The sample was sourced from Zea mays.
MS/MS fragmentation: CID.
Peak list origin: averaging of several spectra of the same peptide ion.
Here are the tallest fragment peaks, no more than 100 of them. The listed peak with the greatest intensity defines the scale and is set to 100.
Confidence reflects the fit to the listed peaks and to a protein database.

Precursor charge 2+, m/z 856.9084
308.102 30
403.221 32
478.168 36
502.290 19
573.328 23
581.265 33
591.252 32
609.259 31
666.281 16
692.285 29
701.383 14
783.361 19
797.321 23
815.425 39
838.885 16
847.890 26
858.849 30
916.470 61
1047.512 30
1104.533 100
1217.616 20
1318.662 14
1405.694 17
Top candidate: FC[+57.0215]STLGMTNQAVNAAK 0.99
Molecular formula: C71H117N21O24S2
Calculated monoisotopic mass: 1711.8022 Da
Interpreted peaks:
mz,ion
403.221,y4
502.290,y5
573.328,y6
701.383,y7
815.425,y8
916.470,y9
1047.512,y10
1104.533,y11
1217.616,y12
1318.662,y13
1405.694,y14
783.361,y15²⁺
308.102,b2
609.259,b5
666.281,b6
797.321,b7
478.168,b4-H2O
591.252,b5-H2O
581.265,a5
847.890,precursor-H2O²⁺